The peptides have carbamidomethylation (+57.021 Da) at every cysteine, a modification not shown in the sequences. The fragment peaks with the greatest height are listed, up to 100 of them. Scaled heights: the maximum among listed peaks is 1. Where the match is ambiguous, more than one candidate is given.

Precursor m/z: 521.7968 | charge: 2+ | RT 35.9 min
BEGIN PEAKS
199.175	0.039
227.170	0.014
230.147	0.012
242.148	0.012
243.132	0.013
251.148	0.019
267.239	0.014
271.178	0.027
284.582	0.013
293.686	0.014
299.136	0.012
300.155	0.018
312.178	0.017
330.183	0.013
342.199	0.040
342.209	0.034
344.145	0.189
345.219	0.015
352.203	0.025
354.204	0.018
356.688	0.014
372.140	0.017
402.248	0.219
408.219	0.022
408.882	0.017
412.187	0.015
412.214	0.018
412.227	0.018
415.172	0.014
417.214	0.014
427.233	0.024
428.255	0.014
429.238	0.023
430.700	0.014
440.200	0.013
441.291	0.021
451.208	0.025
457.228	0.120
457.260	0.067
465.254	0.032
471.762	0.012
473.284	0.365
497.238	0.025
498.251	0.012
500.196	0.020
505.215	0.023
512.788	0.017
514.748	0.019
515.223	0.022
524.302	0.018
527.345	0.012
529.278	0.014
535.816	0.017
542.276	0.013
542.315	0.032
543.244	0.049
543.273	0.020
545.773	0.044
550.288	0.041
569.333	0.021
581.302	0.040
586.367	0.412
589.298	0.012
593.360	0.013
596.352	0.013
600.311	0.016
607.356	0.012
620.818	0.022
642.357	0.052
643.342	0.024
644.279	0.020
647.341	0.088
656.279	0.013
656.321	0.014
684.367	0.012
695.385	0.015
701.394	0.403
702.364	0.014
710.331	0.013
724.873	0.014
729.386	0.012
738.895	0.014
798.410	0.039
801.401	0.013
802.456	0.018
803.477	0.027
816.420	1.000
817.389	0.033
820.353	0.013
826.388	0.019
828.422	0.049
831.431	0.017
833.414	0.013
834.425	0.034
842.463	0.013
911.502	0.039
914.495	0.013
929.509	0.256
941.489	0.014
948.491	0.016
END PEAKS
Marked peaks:
* 345.22 = y3
* 402.25 = y4
* 473.28 = y5
* 586.37 = y6
* 293.69 = y6^2
* 701.39 = y7
* 816.42 = y8
* 929.51 = y9
* 465.25 = y9^2
* 342.20 = b3
* 457.23 = b4
* 569.33 = y6-NH3
* 684.37 = y7-NH3
* 798.41 = y8-H2O
* 911.50 = y9-H2O
* 512.79 = p-H2O^2
* 242.15 = internal LAG
* 300.16 = internal DLA
* 344.15 = internal LDD
Putative IDs:
  LLDDLAGAVR - 0.99
Modifications: none; Monoisotopic mass: 1041.5819 Da; Precursor mass error: -2.7 ppm; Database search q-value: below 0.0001; Order not shown by the fragments: A8-R10

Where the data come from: Species sampled: Caulobacter vibrioides NA1000. Sample details: strain: NA1000; material: whole cells. Enzyme used for proteolysis: trypsin. Instrument of acquisition: timsTOF Pro.